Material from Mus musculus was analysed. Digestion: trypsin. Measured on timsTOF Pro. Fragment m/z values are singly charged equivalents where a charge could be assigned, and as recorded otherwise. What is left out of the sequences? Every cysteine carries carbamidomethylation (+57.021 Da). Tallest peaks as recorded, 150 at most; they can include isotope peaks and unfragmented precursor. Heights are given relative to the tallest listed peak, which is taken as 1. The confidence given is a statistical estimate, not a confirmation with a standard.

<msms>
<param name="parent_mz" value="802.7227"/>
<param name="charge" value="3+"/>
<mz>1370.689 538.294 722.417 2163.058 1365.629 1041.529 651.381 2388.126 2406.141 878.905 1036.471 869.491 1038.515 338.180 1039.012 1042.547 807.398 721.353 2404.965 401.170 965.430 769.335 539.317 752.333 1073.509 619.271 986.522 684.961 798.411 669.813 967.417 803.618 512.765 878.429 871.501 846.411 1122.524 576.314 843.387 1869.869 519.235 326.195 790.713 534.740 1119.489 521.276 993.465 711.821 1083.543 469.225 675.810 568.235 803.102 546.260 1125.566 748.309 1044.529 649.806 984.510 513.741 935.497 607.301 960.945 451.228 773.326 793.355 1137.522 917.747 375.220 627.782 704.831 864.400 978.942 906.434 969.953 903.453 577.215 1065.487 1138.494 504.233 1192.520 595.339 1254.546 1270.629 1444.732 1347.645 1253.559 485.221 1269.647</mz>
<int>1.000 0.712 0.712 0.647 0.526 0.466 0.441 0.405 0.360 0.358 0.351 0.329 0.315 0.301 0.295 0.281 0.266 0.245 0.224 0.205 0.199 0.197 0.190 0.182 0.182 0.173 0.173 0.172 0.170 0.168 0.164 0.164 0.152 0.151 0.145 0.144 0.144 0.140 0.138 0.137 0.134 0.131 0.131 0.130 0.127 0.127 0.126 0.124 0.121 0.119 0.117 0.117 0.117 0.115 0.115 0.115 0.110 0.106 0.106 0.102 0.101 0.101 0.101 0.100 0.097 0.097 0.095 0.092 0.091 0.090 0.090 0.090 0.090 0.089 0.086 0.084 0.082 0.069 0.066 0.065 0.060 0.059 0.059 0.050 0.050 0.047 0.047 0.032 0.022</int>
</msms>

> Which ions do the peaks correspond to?
y2 (338.180); y4 (538.294); y5 (651.381); y5(2+) (326.195); y6 (722.417); y7 (869.491); y8 (984.510); y9 (1041.529); y9(2+) (521.276); y11 (1269.647); y12 (1370.689); y19(2+) (1038.515); y20 (2163.058); b9 (965.430); b10 (1036.471); b11 (1137.522); b13 (1365.629); b14(2+) (711.821); b15(2+) (769.335); y9-NH3(2+) (512.765); y20-NH3(2+) (1073.509); b6-H2O (568.235); b11-H2O (1119.489); b19-NH3(2+) (969.953); p (2406.141); int(HEIA) (451.228); y19(2+) M+1 (1039.012)

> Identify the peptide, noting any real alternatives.
DQSPASHEIATN(+0.98)LGDFAISLYR
Estimated probability: 95%
Alternative assignments: none found

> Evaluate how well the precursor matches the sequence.
The theoretical value, m/z 802.7239, yields a relative error of -1.5 ppm.

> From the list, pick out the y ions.
y2, y4, y5, y6, y7, y8, y9, y11, y12, y19 and y20.